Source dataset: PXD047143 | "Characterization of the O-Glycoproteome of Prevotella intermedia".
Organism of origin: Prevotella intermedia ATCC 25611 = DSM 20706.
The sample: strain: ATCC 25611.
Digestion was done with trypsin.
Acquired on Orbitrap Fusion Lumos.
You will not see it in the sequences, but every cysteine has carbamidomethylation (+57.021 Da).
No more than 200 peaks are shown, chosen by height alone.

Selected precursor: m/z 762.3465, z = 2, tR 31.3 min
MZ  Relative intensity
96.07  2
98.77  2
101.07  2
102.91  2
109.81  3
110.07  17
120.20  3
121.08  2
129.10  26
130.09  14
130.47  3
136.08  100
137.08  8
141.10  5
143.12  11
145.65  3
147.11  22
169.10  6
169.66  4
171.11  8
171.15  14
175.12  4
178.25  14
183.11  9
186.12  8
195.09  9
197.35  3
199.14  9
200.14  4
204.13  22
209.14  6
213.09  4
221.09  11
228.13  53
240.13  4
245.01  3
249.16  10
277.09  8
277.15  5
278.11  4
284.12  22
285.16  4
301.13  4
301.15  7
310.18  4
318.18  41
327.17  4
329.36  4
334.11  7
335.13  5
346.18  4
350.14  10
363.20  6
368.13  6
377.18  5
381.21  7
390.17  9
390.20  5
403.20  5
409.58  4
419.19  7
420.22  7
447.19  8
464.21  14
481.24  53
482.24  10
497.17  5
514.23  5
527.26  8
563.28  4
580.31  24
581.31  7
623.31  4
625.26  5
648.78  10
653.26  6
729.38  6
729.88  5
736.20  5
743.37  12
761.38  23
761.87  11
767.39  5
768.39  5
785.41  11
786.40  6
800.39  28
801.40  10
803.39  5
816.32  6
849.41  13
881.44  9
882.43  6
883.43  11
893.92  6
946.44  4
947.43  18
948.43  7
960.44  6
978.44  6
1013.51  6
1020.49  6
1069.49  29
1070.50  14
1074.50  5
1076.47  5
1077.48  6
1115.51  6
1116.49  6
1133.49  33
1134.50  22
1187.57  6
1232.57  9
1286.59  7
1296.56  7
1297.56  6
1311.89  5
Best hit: GGIYGEM[Oxidation]GYVYNGK, probability 0.50; alternatively GGLYGEM[Oxidation]GYVYNGK, probability 0.50
Annotated peaks for the leading candidate:
y1 +K 147.11
y2 +G 204.13
y3 +N 318.18
y4 +Y 481.24
y5 +V 580.31
y6 +Y 743.37
y7 +G 800.39
y8 +M[Oxidation] 947.43
y9 +E 1076.47
y10 +G 1133.49
y11 +Y 1296.56
y11^2 648.78
b3 +GGI 228.13
y1-H2O 129.10
y1-NH3 130.09
y2-H2O 186.12
y3-NH3 301.15
y4-NH3 464.21
y5-NH3 563.28
y8-CH4SO 883.43
y10-CH4SO 1069.49
a3 200.14
internal GI-CO 143.12
internal GI 171.11
internal YG 221.09
internal IY-CO 249.16
internal EM[Oxidation] 277.09
internal IY 277.15
internal YN 278.11
internal GEM[Oxidation] 334.11
internal YNG 335.13
internal YGE 350.14
internal M[Oxidation]GY 368.13
internal VYN 377.18
internal YGEM[Oxidation] 497.17
imm Y 136.08
imm Y 13C 137.08
y4 13C 482.24
y5 13C 581.31
y7 13C 801.40
y8 13C 948.43
y10-CH4SO 13C 1070.50
y10 13C 1134.50
y11 13C 1297.56